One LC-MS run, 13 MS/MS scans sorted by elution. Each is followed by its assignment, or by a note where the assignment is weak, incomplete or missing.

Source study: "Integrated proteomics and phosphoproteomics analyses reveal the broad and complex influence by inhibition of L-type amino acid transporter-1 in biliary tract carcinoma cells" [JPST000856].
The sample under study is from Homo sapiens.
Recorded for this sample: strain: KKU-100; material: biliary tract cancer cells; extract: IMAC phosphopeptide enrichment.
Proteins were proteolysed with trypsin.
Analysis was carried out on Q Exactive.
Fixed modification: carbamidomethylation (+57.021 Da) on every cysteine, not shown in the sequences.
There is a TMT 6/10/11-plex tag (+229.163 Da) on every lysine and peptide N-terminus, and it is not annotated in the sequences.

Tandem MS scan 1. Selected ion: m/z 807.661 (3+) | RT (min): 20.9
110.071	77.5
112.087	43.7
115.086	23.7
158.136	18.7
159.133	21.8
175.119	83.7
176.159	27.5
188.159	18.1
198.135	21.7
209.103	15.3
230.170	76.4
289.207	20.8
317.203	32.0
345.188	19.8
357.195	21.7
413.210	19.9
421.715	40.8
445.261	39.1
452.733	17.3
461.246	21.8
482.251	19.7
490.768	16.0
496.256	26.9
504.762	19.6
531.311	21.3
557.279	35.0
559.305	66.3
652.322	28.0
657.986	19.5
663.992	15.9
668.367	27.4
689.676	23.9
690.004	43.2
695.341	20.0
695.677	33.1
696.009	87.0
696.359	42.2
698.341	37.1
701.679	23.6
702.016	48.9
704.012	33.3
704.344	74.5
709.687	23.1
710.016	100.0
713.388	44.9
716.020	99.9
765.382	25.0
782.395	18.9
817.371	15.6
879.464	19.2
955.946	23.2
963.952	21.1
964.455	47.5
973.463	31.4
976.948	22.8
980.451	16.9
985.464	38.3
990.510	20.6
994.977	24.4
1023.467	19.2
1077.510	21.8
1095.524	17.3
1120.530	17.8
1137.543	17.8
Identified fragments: y1+ +R (175.119) | y5+ (557.279) | y6++ +R (357.195) | y7++ +E (421.715) | b1+ +S (317.203) | b2+ +Q (445.261) | b3+ +N (559.305) | b4+ +H (696.359) | y3-H2O+ (345.188) | y4-H2O+ (482.251) | y10-H3PO4+ (1137.543) | b5-H3PO4+ (765.382) | b6-H3PO4++ (461.246) | a1+ (289.207) | a3+ (531.311) | a4+ (668.367) | H immonium (110.071) | R-NH3 immonium (112.087) | intact tag (230.170)
Proposed sequence: SQNHS[Phospho]RS[Phospho]PS[Phospho]EERGHSTR - 75%; SQNHS[Phospho]RS[Phospho]PSEERGHST[Phospho]R - 10%; SQNHS[Phospho]RS[Phospho]PSEERGHS[Phospho]TR - 5%
Localization is not certain.

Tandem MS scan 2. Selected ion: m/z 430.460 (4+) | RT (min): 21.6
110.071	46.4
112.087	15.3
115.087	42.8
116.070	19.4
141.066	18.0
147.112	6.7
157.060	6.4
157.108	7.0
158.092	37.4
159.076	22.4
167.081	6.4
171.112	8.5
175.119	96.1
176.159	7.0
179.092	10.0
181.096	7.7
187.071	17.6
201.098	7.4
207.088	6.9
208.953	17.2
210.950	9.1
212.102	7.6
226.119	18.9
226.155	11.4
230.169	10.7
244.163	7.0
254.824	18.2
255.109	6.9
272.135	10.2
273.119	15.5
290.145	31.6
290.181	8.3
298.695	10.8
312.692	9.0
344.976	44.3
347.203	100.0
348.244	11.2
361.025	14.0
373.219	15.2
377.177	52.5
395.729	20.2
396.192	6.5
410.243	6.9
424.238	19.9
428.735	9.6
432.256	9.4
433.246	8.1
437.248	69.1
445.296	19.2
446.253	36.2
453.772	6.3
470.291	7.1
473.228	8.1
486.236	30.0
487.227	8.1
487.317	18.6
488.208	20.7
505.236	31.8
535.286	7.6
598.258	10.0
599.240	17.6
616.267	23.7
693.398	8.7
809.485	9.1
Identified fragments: -
Proposed sequence: not identified

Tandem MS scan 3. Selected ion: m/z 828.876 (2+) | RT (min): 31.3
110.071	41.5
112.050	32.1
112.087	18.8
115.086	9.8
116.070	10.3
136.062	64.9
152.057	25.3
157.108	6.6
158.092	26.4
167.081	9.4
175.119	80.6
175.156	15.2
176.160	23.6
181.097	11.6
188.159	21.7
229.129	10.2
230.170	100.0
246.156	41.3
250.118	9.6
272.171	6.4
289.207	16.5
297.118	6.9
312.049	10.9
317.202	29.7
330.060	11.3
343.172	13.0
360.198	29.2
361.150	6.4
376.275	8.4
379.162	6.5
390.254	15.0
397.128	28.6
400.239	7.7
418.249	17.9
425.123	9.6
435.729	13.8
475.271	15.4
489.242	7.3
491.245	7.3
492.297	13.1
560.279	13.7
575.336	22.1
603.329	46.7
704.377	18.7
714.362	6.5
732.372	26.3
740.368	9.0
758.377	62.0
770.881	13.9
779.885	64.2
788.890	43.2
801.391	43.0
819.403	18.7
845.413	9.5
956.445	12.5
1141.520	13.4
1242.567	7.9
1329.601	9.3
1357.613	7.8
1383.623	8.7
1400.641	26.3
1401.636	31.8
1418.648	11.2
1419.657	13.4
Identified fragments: y1+ +R (175.119) | y2+ +A (246.156) | y3+ +N (360.198) | y4+ +E (489.242) | y5+ +A (560.279) | y7+ +PT (758.377) | b1+ +S (317.202) | b2+ +T (418.249) | b3+ +G (475.271) | b4+ +Q (603.329) | b5+ +E (732.372) | y1-H2O+ (157.108) | y1-NH3+ (158.092) | y2-NH3+ (229.129) | y3-NH3+ (343.172) | y7-H2O+ (740.368) | y9-H3PO4+ (956.445) | y11-H3PO4+ (1141.520) | y12-H3PO4+ (1242.567) | b2-H2O+ (400.239) | b5-H2O+ (714.362) | b6-H3PO4+ (801.391) | a1+ (289.207) | a2+ (390.254) | a4+ (575.336) | a5+ (704.377) | precursor-H3PO4++ (779.885) | R-NH3 immonium (112.087) | intact tag (230.170)
Proposed sequence: STGQES[Phospho]PTAENAR - 95%

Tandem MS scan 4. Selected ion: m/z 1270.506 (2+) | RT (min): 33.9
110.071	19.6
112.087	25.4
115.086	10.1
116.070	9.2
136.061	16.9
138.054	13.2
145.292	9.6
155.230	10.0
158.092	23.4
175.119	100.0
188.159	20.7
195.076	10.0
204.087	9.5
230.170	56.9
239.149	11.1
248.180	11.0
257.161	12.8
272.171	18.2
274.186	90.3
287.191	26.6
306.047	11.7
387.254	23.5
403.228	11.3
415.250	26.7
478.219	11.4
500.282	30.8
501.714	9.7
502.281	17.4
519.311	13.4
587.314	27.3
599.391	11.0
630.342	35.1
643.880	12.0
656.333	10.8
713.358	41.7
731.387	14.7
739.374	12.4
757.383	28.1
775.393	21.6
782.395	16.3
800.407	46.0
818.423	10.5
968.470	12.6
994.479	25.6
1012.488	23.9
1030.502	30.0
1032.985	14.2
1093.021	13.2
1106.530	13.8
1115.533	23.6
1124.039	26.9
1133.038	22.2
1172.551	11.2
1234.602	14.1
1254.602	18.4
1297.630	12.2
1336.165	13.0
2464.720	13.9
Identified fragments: y1+ +R (175.119) | y2+ +V (274.186) | y3+ +E (403.228) | y4+ +P (500.282) | y5+ +S (587.314) | b1+ +G (287.191) | b2+ +Q (415.250) | b3+ +S (502.281) | b4+ +Q (630.342) | b5+ +T (731.387) | b6+ +S (818.423) | b8+ +PD (1030.502) | y1-NH3+ (158.092) | y2-NH3+ (257.161) | y6-H3PO4+ (656.333) | b6-H2O+ (800.407) | b8-H2O+ (1012.488) | a2+ (387.254) | H immonium (110.071) | R-NH3 immonium (112.087) | intact tag (230.170)
Proposed sequence: GQSQTSPDHRS[Phospho]DT[Phospho]S[Phospho]SPEVR - 45%; GQSQTS[Phospho]PDHRS[Phospho]DTS[Phospho]SPEVR - 30%; another sequence or form - 25%
Localization is not certain.

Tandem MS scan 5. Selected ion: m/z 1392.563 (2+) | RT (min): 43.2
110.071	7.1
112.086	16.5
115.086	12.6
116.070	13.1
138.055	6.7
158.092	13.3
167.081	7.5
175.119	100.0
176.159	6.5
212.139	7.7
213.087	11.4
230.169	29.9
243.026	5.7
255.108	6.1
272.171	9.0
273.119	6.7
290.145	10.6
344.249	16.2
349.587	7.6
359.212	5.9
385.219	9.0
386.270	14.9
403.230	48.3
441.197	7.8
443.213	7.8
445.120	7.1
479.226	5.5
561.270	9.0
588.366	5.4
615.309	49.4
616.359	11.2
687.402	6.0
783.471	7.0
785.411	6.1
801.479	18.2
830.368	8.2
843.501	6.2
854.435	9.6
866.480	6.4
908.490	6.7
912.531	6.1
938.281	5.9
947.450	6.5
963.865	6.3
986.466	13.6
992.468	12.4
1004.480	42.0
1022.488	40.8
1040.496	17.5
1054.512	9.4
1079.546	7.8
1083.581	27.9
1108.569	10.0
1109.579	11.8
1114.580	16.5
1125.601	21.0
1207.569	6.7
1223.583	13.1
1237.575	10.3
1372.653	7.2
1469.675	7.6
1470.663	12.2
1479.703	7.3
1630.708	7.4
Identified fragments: y1+ +R (175.119) | y2+ +D (290.145) | y3+ +L (403.230) | y5+ +PD (615.309) | b1+ +R (386.270) | b3+ +TE (616.359) | b4+ +A (687.402) | b5+ +R (843.501) | b10+ (1470.663) | y1-NH3+ (158.092) | y2-NH3+ (273.119) | y3-H2O+ (385.219) | b6-H2O+ (912.531) | b8-H3PO4+ (1114.580) | b10-H3PO4+ (1372.653) | a3+ (588.366) | PDLD internal (441.197) | R-NH3 immonium (112.086) | intact tag (230.169)
Proposed sequence: RTEARSS[Phospho]DEENGPPS[Phospho]S[Phospho]PDLDR - 45%; RTEARS[Phospho]SDEENGPPS[Phospho]S[Phospho]PDLDR - 40%; another sequence or form - 15%
Localization is not certain.

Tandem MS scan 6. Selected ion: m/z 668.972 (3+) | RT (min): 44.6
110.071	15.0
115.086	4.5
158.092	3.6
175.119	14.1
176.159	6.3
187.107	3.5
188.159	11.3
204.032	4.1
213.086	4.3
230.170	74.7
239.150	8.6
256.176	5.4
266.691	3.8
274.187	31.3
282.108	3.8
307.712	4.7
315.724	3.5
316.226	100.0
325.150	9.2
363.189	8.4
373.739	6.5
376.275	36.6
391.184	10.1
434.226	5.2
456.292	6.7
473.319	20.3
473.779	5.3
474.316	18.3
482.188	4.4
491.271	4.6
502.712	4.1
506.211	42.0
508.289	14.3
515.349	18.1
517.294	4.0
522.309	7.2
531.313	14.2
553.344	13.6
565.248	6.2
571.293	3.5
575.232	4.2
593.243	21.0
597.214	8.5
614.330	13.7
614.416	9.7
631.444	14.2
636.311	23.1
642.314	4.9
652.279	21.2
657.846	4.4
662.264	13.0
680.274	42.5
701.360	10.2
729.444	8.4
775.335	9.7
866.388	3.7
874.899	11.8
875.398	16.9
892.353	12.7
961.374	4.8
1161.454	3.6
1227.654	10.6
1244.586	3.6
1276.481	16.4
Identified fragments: y1+ +K (376.275) | y2++ +R (266.691) | y3+ +V (631.444) | y3++ (316.226) | y4++ +D (373.739) | y6++ +AE (473.779) | y2-NH3+ (515.349) | y3-NH3+ (614.416) | y3-NH3++ (307.712) | y4-NH3+ (729.444) | y7-H3PO4++ (508.289) | y9-H3PO4+ (1227.654) | y9-H3PO4++ (614.330) | y10-H3PO4++ (657.846) | y11-H3PO4++ (701.360) | intact tag (230.170)
Proposed sequence: CDSSPDS[Phospho]AEDVRK picked at isotope +1 - 75%; another sequence or form - 25%

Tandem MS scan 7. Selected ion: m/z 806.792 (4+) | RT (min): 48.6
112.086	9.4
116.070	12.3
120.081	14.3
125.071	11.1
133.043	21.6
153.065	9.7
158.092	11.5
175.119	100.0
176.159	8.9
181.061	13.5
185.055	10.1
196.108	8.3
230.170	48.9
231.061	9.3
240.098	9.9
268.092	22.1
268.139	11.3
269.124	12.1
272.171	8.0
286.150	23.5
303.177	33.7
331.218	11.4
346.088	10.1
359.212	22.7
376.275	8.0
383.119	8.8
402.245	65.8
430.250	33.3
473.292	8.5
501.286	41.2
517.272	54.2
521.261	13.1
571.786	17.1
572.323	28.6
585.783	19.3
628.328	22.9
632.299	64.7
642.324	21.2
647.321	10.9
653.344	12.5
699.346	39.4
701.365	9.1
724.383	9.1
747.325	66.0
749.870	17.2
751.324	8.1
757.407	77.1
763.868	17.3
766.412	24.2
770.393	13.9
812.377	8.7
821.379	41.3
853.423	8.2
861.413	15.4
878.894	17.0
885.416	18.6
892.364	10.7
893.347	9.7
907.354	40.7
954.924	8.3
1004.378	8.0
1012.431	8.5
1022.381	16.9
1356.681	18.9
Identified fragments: y1+ +R (175.119) | y2+ +Q (303.177) | y3+ +V (402.245) | y4+ +D (517.272) | y5+ +D (632.299) | y6+ +D (747.325) | y7+ +C (907.354) | y8+ +D (1022.381) | b1+ +E (359.212) | b2+ +A (430.250) | b3+ +A (501.286) | b4+ +A (572.323) | b5+ +E (701.365) | y1-NH3+ (158.092) | y2-NH3+ (286.150) | y8-H2O+ (1004.378) | b6-H3PO4+ (770.393) | b7-H3PO4+ (885.416) | b8-H3PO4++ (521.261) | b9-H3PO4++ (585.783) | b10-H3PO4++ (642.324) | b11-H3PO4++ (699.346) | b12-H3PO4++ (763.868) | b13-H3PO4++ (821.379) | b14-H3PO4++ (878.894) | a1+ (331.218) | a3+ (473.292) | DD internal (231.061) | DDD internal (346.088) | R-NH3 immonium (112.086) | C(cam) immonium (133.043) | intact tag (230.170)
Proposed sequence: EAAAES[Phospho]DRELNEDDS[Phospho]T[Phospho]DCDDDVQR - 98%

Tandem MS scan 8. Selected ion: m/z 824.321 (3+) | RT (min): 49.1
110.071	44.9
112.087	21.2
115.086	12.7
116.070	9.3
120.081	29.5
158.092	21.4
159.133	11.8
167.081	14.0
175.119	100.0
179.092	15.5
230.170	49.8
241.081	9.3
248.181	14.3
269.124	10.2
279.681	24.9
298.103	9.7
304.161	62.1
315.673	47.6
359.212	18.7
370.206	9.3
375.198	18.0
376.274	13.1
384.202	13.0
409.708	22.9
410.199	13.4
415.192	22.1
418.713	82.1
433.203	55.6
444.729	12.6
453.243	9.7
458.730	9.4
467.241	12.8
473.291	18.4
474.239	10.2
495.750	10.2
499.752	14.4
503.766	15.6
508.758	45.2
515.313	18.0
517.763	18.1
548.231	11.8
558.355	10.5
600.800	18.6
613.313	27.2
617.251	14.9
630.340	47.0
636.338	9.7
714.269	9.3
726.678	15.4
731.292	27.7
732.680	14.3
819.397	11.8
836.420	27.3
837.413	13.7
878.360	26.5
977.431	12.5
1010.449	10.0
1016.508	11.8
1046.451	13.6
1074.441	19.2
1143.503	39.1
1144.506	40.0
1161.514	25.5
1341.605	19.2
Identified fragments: y1+ +R (175.119) | y2+ +E (304.161) | y3+ +E (433.203) | y4+ +D (548.231) | b1+ +E (359.212) | b2+ +R (515.313) | b3+ +D (630.340) | b3++ (315.673) | b4++ +H (384.202) | y1-NH3+ (158.092) | y3-H2O+ (415.192) | y5-H3PO4+ (617.251) | y6-H3PO4+ (731.292) | y7-H3PO4+ (878.360) | y8-H3PO4+ (977.431) | y10-H3PO4+ (1161.514) | b3-NH3+ (613.313) | b4-H2O++ (375.198) | b5-H3PO4+ (836.420) | b5-H3PO4++ (418.713) | b6-H3PO4++ (467.241) | H immonium (110.071) | R-NH3 immonium (112.087) | F immonium (120.081) | intact tag (230.170)
Proposed sequence: ERDHS[Phospho]PT[Phospho]PSVFNS[Phospho]DEER - 55%; ERDHS[Phospho]PTPS[Phospho]VFNS[Phospho]DEER - 45%
Localization is not certain.

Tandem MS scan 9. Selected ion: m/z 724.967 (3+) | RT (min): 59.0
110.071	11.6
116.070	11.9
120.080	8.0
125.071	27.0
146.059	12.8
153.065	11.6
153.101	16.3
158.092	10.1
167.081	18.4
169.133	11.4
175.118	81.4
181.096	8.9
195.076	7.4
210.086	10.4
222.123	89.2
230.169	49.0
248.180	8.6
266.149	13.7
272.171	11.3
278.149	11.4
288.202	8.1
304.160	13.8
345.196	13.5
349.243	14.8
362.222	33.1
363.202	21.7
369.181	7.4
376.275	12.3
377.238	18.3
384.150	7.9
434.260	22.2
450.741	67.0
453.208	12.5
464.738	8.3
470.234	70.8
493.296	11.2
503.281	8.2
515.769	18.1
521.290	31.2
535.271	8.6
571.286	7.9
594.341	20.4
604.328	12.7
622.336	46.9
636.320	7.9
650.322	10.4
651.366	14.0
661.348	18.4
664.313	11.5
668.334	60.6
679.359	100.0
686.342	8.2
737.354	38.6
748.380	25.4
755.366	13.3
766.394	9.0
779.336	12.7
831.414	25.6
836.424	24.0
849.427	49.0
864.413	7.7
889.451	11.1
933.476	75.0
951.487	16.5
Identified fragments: y1+ +R (175.118) | y2+ +E (304.160) | b1+ +F (377.238) | b2+ +G (434.260) | b3+ +S (521.290) | b4+ +T (622.336) | b5+ +G (679.359) | b6+ +S (766.394) | y1-NH3+ (158.092) | y4-H3PO4+ (470.234) | y5-H3PO4+ (571.286) | y6-H3PO4+ (668.334) | b3-H2O+ (503.281) | b4-H2O+ (604.328) | b5-H2O+ (661.348) | b6-H2O+ (748.380) | b7-H3PO4+ (849.427) | a1+ (349.243) | a3+ (493.296) | a4+ (594.341) | a5+ (651.366) | F immonium (120.080) | intact tag (230.169)
Proposed sequence: FGSTGST[Phospho]PPVS[Phospho]PTPS[Phospho]ER - 80%; FGSTGS[Phospho]T[Phospho]PPVSPTPS[Phospho]ER - 10%; FGSTGST[Phospho]PPVS[Phospho]PT[Phospho]PSER - 5%
Localization is not certain.

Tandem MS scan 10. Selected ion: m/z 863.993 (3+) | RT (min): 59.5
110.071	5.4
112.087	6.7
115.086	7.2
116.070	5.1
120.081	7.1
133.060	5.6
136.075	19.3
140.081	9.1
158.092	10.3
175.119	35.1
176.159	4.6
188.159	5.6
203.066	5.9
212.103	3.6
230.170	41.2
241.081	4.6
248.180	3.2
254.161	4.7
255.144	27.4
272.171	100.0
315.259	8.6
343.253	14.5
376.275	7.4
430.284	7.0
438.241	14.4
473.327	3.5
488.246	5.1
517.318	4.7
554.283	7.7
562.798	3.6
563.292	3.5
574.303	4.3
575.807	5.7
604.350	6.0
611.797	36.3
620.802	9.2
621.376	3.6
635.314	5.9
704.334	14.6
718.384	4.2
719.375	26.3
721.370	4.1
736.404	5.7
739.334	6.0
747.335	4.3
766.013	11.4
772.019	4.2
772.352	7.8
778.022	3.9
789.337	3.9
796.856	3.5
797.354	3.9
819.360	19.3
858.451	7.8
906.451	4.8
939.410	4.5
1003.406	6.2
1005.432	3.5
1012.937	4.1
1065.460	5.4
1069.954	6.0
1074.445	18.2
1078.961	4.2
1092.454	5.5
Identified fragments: y1+ +R (175.119) | y2+ +P (272.171) | y4+ +SE (488.246) | y5+ +F (635.314) | b1+ +L (343.253) | b2+ +S (430.284) | b3+ +S (517.318) | b4+ +S (604.350) | b5+ +D (719.375) | b6++ +R (438.241) | y1-NH3+ (158.092) | y2-H2O+ (254.161) | y2-NH3+ (255.144) | y6-H3PO4+ (704.334) | y7-H3PO4+ (819.360) | b6-NH3+ (858.451) | b8-H3PO4++ (554.283) | b9-H3PO4++ (611.797) | a1+ (315.259) | SD internal (203.066) | R-NH3 immonium (112.087) | F immonium (120.081) | Y immonium (136.075) | intact tag (230.170)
Proposed sequence: LSSSDRYS[Phospho]DAS[Phospho]DDS[Phospho]FSEPR - 95%

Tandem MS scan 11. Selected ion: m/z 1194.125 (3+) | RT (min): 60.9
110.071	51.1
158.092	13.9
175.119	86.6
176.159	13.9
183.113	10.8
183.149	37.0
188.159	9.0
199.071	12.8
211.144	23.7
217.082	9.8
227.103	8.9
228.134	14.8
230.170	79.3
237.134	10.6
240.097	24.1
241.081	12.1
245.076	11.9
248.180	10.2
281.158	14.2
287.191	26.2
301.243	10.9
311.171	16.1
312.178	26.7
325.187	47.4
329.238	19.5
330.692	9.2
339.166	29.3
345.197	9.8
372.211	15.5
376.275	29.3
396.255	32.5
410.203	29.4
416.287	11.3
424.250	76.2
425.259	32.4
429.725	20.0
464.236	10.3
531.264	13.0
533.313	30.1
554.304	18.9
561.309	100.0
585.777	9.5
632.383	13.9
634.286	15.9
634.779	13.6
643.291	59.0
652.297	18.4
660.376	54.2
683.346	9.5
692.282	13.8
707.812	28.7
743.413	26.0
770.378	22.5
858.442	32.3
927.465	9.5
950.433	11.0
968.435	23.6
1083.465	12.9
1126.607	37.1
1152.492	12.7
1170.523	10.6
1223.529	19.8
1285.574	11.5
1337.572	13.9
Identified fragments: y1+ +R (175.119) | y2+ +H (312.178) | y3+ +L (425.259) | y4+ +E (554.304) | y5+ +E (683.346) | y6+ +S (770.378) | b1+ +G (287.191) | b2+ +H (424.250) | b3+ +H (561.309) | b3++ (281.158) | b4+ +V (660.376) | b4++ (330.692) | y1-NH3+ (158.092) | y8-H3PO4+ (968.435) | y9-H3PO4+ (1083.465) | b5-H3PO4+ (743.413) | b5-H3PO4++ (372.211) | b6-H3PO4+ (858.442) | b6-H3PO4++ (429.725) | b10-H3PO4++ (692.282) | a2+ (396.255) | a3+ (533.313) | a4+ (632.383) | PL-CO internal (183.149) | ES-H2O internal (199.071) | PL internal (211.144) | ES internal (217.082) | EP internal (227.103) | LN internal (228.134) | HV internal (237.134) | DE internal (245.076) | PLN internal (325.187) | H immonium (110.071) | intact tag (230.170)
Proposed sequence: GHHVT[Phospho]DS[Phospho]ENDEPLNLNAS[Phospho]DS[Phospho]ESEELHR - 95%

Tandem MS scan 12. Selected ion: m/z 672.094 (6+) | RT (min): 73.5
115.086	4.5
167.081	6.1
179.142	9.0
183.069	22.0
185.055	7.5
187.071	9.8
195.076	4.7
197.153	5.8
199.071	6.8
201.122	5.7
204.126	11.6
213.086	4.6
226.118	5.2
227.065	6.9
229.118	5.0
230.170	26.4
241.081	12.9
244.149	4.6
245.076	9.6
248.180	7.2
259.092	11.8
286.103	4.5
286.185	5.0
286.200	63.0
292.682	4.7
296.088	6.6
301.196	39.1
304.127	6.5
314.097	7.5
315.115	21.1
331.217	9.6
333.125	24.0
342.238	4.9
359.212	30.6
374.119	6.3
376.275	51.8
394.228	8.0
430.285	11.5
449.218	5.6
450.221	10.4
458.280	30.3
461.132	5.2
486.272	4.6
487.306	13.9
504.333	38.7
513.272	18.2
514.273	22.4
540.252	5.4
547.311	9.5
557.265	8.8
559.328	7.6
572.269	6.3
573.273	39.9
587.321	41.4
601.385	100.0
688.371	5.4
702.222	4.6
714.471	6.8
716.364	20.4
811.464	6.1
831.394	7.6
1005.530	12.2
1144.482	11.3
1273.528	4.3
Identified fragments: y1+ +K (376.275) | y2+ +Q (504.333) | y3+ +P (601.385) | y3++ (301.196) | y4+ +I (714.471) | b1+ +E (359.212) | b2+ +V (458.280) | b3+ +E (587.321) | b4+ +E (716.364) | b5+ +D (831.394) | y2-NH3+ (487.306) | y3-NH3++ (292.682) | b8-H3PO4+ (1144.482) | b9-H3PO4+ (1273.528) | a1+ (331.217) | a2+ (430.285) | a3+ (559.328) | a4+ (688.371) | GE internal (187.071) | VE-CO internal (201.122) | PQ internal (226.118) | ED-H2O internal (227.065) | VE internal (229.118) | EE-H2O internal (241.081) | ED internal (245.076) | EE internal (259.092) | EED internal (374.119) | intact tag (230.170)
Proposed sequence: EVEEDS[Phospho]EDEEM[Oxidation]S[Phospho]EDEEDDS[Phospho]SGEEVVIPQK - 30%; EVEEDS[Phospho]EDEEM[Oxidation]S[Phospho]EDEEDDSS[Phospho]GEEVVIPQK - 30%; EVEEDS[Phospho]EDEEM[Oxidation]SEDEEDDS[Phospho]S[Phospho]GEEVVIPQK - 25%
Localization is not certain.

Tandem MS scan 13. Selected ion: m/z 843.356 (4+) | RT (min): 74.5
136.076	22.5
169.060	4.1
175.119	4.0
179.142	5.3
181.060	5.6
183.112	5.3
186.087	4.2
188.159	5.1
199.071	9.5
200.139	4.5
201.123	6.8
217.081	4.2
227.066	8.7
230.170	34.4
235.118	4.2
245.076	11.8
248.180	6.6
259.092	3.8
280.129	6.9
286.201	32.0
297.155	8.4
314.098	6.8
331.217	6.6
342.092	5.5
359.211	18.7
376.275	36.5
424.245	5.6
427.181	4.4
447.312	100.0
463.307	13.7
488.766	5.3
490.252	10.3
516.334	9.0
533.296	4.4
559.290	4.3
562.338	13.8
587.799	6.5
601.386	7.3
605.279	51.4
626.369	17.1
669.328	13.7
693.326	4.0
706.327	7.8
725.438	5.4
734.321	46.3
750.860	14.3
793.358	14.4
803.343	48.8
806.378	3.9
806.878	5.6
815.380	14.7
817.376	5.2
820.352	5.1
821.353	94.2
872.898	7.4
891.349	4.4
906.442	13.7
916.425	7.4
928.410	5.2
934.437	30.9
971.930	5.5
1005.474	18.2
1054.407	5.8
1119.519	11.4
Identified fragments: y1+ +K (376.275) | y2+ +A (447.312) | y3+ +N[Deamidated] (562.338) | y5++ +ER (424.245) | y6++ +E (488.766) | b1+ +E (359.211) | b2+ +M (490.252) | b3+ +D (605.279) | b4+ +E (734.321) | b5+ +S (821.353) | b6+ +L (934.437) | b7+ +A (1005.474) | b8+ +N (1119.519) | y8-H3PO4++ (587.799) | b5-H2O+ (803.343) | b6-H2O+ (916.425) | a1+ (331.217) | a4+ (706.327) | a5+ (793.358) | a6+ (906.442) | SL-H2O internal (183.112) | AN internal (186.087) | ES-H2O internal (199.071) | SL internal (201.123) | ES internal (217.081) | DE-H2O internal (227.066) | DE internal (245.076) | EE internal (259.092) | Y immonium (136.076) | intact tag (230.170)
Proposed sequence: EMDESLANLSEDEYY[Phospho]S[Phospho]EEERN[Deamidated]AK - 90%